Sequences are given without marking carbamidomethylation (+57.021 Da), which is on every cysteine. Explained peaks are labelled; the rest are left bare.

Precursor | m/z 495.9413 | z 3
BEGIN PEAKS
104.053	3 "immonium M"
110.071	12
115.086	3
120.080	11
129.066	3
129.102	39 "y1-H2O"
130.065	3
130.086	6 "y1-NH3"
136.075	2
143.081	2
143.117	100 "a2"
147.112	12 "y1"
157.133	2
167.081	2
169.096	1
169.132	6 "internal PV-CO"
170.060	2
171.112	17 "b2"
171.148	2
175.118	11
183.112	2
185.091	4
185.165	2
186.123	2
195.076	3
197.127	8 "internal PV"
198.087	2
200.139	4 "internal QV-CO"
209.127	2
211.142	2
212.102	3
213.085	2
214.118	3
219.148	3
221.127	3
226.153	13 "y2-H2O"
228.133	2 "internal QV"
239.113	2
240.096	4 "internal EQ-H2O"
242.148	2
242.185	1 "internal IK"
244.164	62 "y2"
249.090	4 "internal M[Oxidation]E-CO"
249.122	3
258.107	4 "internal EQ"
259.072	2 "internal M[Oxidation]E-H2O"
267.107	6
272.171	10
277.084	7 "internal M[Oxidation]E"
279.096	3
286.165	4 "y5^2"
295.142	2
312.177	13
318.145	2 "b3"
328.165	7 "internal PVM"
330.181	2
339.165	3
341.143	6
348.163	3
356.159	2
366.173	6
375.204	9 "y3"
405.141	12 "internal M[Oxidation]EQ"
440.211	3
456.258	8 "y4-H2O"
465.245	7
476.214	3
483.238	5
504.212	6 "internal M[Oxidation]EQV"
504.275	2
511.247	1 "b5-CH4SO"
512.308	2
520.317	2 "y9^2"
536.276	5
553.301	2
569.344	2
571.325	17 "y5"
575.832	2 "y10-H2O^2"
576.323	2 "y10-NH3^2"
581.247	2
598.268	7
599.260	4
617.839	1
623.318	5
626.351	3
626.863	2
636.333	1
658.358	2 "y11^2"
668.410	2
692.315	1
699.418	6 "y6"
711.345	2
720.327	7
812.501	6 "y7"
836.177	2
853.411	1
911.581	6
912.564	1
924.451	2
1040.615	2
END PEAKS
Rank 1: GIM[Oxidation]EQVIKPVMPK
Estimated probability: 99%
Modifications: oxidation on M3
Molecular formula: C66H116N16O18S2
Intensity explained: 62%
Backbone bonds with an ion: 9 of 12
Species: Nitrospira moscoviensis
Measured neutral mass: 1484.802 Da

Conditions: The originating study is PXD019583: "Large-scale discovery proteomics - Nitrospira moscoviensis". The sample material stems from Nitrospira moscoviensis. The sample: run type: fraction series; strain: M-1; genome: NZ_CP011801.1; material: cells; medium: NOB mineral salts medium with nitrite; setting: membrane bioreactor, steady state; extract: soluble protein fraction, high pH reversed-phase fractionated; fraction: high pH fraction 6. Cleavage enzyme: trypsin. For these measurements the instrument was Q Exactive.